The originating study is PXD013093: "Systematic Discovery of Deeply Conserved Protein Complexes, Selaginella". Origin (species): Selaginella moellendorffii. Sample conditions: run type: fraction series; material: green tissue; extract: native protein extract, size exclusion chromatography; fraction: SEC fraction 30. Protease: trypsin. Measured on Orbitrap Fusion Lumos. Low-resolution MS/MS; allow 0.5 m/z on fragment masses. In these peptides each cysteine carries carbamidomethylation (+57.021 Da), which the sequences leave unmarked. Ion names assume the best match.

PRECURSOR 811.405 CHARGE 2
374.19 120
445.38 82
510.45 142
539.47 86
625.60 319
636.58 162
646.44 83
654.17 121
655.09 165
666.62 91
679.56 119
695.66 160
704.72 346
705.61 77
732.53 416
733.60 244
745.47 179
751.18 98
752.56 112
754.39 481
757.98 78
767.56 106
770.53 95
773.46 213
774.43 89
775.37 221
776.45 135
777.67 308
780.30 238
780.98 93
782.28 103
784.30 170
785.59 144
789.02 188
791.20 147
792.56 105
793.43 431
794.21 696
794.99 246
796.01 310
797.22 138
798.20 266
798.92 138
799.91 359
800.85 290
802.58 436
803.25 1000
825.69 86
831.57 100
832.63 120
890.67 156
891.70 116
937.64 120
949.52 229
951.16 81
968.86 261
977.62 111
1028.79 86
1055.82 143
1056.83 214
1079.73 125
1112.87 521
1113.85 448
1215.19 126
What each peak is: y5 445.38; y8 732.53; y9 831.57; y10 968.86; y11 1055.82; y12 1112.87; y13^2+ 625.60; y15^2+ 704.72; y16^2+ 754.39; b5 510.45; b9 890.67; b10 977.62; b7-H2O 636.58; b8-H2O 773.46; a6 539.47; prec-H2O^2+ 802.58; y8 iso1 733.60; b8-H2O iso1 774.43; y12 iso1 1113.85
What it could be:
1. DVTGHGSHVSSIAAGAR	99%
PTMs: none
Chemical formula: C66H108N24O24
Matched intensity: 36%
Bonds covered: 10 of 16
Measured neutral mass: 1620.795 Da